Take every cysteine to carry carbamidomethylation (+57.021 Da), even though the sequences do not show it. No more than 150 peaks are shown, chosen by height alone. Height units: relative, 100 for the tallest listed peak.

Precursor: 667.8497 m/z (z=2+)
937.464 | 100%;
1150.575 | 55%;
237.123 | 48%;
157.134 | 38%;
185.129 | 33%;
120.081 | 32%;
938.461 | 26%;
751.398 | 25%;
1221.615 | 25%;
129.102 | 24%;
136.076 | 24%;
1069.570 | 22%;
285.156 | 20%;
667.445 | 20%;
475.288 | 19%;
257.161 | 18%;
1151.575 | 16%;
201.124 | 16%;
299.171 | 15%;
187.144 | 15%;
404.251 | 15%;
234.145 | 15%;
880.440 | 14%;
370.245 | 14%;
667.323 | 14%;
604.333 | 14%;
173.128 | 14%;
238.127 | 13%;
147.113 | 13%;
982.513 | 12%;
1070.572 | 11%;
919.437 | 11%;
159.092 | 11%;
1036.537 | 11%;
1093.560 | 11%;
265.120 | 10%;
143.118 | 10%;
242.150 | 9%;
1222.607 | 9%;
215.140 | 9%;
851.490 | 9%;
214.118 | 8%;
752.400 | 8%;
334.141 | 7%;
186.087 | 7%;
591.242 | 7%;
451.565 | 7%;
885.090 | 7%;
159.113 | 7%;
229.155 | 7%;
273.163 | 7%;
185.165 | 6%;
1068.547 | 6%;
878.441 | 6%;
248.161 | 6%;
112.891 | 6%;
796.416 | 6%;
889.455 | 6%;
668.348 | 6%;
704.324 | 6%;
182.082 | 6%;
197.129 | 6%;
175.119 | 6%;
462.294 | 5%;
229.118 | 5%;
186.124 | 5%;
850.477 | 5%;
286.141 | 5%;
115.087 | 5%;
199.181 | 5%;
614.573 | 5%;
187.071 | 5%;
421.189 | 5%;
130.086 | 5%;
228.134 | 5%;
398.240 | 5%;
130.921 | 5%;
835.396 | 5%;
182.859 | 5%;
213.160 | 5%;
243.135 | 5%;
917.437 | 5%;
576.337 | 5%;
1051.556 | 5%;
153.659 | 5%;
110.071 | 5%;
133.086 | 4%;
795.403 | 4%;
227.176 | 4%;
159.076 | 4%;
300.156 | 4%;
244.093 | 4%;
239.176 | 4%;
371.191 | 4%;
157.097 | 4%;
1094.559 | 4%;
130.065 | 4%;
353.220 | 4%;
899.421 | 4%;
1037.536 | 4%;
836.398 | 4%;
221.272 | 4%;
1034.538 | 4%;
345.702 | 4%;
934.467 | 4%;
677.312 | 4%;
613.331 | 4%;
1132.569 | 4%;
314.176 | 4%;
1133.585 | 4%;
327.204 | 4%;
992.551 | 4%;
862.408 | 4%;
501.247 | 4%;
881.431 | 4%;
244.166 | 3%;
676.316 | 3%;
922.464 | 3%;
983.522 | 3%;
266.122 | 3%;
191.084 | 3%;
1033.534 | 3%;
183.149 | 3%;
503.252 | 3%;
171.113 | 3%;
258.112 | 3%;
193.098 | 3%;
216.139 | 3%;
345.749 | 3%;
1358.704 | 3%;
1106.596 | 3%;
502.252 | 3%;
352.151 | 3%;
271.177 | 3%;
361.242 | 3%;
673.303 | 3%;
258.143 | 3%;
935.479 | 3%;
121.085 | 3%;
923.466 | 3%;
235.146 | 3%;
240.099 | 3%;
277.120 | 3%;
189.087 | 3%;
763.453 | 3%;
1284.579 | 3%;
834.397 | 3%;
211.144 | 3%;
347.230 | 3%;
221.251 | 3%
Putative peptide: IAGGVGEFEAGISK (99%)
Chemical formula: C59H95N15O20 | Monoisotopic mass: 1333.6878 Da | Precursor mass error: -2.2 ppm | Share of listed intensity explained: 52% | From protein: Elongation factor 1-alpha (TEF1, P02994) | Taxon: Saccharomyces cerevisiae | Measured neutral mass: 1333.685 Da | Peptide ends: one end was not made by the enzyme | Stretches of unproven order: none
Labelled peaks:
imm. F 120.081
imm. F isotope 121.085
y(1)-H2O 129.102
y(1)-NH3 130.086
GI-CO internal 143.118
y(1) 147.113
GV internal 157.097
a(2) 157.134
GE-CO internal 159.076
GI internal 171.113
IS-CO internal 173.128
b(2) 185.129
AGG internal 186.087
GE internal 187.071
IS internal 201.124
GGV internal 214.118
y(2) 234.145
y(2) isotope 235.146
b(3) 242.150
GIS internal 258.143
a(4) 271.177
EF internal 277.120
AGGV internal 285.156
VGE internal 286.141
b(4) 299.171
GEF internal 334.141
y(3) 347.230
a(5) 370.245
EAGI internal 371.191
b(5) 398.240
y(4) 404.251
y(5) 475.288
y(6) 604.333
y(7) 751.398
y(7) isotope 752.400
y(8) 880.440
y(9) 937.464
y(9) isotope 938.461
y(10) 1036.537
y(10) isotope 1037.536
y(11) 1093.560
y(11) isotope 1094.559
y(12)-H2O 1132.569
y(12) 1150.575
y(12) isotope 1151.575
y(13) 1221.615
y(13) isotope 1222.607

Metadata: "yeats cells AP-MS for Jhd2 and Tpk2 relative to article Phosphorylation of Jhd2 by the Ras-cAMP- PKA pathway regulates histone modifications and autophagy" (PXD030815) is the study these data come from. The sample under study is from Saccharomyces cerevisiae. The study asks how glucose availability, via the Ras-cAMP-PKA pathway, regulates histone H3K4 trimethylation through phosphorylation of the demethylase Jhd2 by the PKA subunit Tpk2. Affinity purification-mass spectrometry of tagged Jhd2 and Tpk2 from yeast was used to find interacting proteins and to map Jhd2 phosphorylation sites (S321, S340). Recorded for this sample: material: affinity-purified protein complexes from cell lysate; medium: YPD rich medium; time: grown to OD600 1.0; extract: anti-FLAG or IgG bead affinity purification, on-bead trypsin digest. Digestion of the proteins employed trypsin. The mass spectrometer used was Q Exactive HF, with HCD as the fragmentation method.